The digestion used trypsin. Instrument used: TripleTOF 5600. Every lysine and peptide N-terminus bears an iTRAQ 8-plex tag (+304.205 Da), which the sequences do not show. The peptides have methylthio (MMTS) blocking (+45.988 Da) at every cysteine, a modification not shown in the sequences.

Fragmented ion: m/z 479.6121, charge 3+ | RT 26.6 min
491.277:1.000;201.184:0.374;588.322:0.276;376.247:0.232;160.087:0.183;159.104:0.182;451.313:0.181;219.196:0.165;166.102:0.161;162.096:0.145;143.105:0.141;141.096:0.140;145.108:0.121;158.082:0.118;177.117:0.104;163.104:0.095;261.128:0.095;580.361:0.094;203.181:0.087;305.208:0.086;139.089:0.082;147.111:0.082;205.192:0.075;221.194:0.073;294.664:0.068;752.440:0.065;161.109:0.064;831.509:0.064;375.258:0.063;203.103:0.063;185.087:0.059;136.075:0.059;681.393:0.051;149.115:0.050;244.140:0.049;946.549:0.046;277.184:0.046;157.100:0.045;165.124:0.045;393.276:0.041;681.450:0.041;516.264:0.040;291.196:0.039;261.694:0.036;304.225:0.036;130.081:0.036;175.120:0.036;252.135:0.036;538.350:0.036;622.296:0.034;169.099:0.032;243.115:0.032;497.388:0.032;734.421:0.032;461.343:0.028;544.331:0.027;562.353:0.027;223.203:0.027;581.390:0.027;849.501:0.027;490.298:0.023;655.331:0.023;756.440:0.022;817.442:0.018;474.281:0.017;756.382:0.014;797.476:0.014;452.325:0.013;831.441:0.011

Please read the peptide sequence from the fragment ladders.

A neutral mass of 1435.814 Da follows from the precursor at m/z 479.6121 with charge 3+.

The y ions, taken from the C-terminus, build up from water plus a proton (19.018):
y1 451.313: +432.295 = K(+304.21)
y2 580.361: +129.048 = E
y4 752.440: +172.079 = possibly A + T
y5 849.501: +97.061 = P
y6 946.549: +97.048 = P
Step from the final y ion to the whole peptide (MH+): 490.27 = possibly W, or A + D, or E + G, after taking off the terminal +304.21

b series (read from the N-terminus; start 1.007, a proton):
b1 376.247: +375.240 = A with the terminal +304.21
b2 491.277: +115.030 = D
b3 588.322: +97.045 = P

These singly charged ions give only part of the sequence: ADPP<gap 172.079>EK.

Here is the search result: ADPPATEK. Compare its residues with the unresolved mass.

AT accounts for the 172.079 gap (calc. 172.085).
Whole peptide: calculated 1435.813 Da, measured 1435.814.

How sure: 0.99
Peak identities:
| m/z | ion |
|---|---|
| 491.277 | b2 |
| 588.322 | b3 |
| 376.247 | b1 |
| 451.313 | y1 |
| 580.361 | y2 |
| 752.440 | y4 |
| 946.549 | y6 |
| 734.421 | y4-H2O |
| 562.353 | y2-H2O |
| 849.501 | y5 |